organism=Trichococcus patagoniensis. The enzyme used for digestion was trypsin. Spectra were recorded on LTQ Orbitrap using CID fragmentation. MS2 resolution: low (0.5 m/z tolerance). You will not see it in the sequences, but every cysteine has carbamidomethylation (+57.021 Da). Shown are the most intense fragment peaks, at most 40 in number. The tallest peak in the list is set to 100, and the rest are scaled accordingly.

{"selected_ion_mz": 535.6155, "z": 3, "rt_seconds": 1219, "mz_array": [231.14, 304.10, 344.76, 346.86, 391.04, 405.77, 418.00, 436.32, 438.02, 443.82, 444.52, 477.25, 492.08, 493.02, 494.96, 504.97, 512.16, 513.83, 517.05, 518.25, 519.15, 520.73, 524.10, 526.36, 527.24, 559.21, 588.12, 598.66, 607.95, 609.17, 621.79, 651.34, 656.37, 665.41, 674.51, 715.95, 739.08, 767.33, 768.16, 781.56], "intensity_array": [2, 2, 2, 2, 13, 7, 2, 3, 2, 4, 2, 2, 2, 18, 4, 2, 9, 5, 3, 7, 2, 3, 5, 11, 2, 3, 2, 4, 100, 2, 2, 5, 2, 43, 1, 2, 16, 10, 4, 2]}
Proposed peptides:
* AGFDPEYGARPIRR | 0.99
Monoisotopic mass: 1603.8219 Da | Precursor error: +1.7 ppm | Intensity explained: 72% | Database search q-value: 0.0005 | From protein: ATP-dependent Clp protease ATP-binding subunit ClpC (C8U37_12244, A0A2T5IC84) | Protein positions: 761-774 | Protein's organism: Trichococcus patagoniensis | Residues the ladder does not order: Y7-R13
Peak assignments: 391.04 is b4, 493.02 is y12+++, 494.96 is y8++, 512.16 is y13+++, 559.21 is y9++, 598.66 is y10-H2O++, 607.95 is y10++, 665.41 is y11++, 715.95 is b13++, 739.08 is y12++, 767.33 is y13++